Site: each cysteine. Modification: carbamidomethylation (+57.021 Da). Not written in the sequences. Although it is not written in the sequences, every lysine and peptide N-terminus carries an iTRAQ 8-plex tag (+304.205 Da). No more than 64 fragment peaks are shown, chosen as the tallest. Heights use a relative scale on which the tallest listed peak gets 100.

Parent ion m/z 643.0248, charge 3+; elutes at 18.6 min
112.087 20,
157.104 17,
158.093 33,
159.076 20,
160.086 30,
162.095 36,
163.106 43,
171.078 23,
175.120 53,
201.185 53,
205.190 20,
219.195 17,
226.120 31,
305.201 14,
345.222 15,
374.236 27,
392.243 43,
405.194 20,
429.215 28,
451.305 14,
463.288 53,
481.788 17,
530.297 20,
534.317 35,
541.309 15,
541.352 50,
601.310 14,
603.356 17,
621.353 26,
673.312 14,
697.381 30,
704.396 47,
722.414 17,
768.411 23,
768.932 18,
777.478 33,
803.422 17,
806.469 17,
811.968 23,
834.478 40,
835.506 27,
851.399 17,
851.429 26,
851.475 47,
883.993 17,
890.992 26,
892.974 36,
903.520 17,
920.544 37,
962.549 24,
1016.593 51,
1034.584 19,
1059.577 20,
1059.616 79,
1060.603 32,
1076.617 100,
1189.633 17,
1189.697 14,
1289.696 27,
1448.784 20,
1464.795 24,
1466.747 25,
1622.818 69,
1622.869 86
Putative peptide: SAASTEPQGPRPVLGR 99%
Modified residues: only the fixed ones | Calculated monoisotopic mass: 1926.0590 Da | Precursor error: -3.3 ppm | Explained intensity: 46% | Cleavages seen: 8 of 15 | Source protein: START domain-containing protein (STARD10, A0ABI7ZHJ0) | Position in protein: 47-62 | Organism: Felis catus | Observed mass: 1926.053 Da | Residues whose order the peaks leave open: T5-E6, P7-R11, P12-V13, L14-G15
What each peak is:
immonium R-17 112.09
y1-17 158.09
int. AS 159.08
y1 175.12
int. PQ 226.12
y3 345.22
b1 392.24
b2 463.29
y9-17^2 481.79
y10-17^2 530.30
b3 534.32
y5 541.35
b4 621.35
y13^2 697.38
b5-18 704.40
y15^2 768.41
y7-17 777.48
y8-17 834.48
b6 851.43
y9-17 962.55
y10-17 1059.62
y10 1076.62
y12-17 1289.70
y14 1464.80
b12-17 1466.75

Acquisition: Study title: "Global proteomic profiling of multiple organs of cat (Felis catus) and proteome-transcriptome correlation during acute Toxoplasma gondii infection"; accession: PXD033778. Organism: Felis catus. Conditions of this sample: time: 7 days post-infection. Digested with trypsin. Instrument of acquisition: TripleTOF 5600.